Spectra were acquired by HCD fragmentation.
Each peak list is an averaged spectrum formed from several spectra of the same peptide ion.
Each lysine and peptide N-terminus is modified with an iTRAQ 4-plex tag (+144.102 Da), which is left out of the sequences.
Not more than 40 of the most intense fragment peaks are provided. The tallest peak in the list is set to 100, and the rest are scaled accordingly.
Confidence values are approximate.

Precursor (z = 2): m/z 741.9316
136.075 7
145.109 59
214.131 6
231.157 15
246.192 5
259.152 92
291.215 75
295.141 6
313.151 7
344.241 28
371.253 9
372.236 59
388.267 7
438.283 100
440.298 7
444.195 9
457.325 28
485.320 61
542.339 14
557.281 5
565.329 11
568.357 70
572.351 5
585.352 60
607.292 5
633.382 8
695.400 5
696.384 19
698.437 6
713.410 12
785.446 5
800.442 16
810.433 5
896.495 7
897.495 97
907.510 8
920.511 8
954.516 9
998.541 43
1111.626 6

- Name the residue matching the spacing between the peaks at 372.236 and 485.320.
  They sit 113.084 apart, and that matches leucine or isoleucine (L/I) (residue mass 113.084).

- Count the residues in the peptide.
  The peptide has 10 residues.

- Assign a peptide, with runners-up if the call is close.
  {"NIITPSQFFK": "99%"}

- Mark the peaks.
  145.11 -> intact tag; 231.16 -> a1; 259.15 -> b1; 291.22 -> y1; 295.14 -> internal-FF; 313.15 -> internal-PSQ; 344.24 -> a2; 372.24 -> b2; 438.28 -> y2; 457.33 -> a3; 485.32 -> b3; 568.36 -> b4-H2O; 585.35 -> y3; 607.29 -> internal-PSQFF; 695.40 -> y4-H2O; 696.38 -> y4-NH3; 713.41 -> y4; 800.44 -> y5; 897.50 -> y6; 998.54 -> y7; 1111.63 -> y8

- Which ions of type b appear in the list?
  b1, b2 and b3.

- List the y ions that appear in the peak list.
  y1, y2, y3, y4, y5, y6, y7 and y8.

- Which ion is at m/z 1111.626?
  The peak at m/z 1111.626 is the ion y8, which here means the last 8 residues (ITPSQFFK), charge 1+.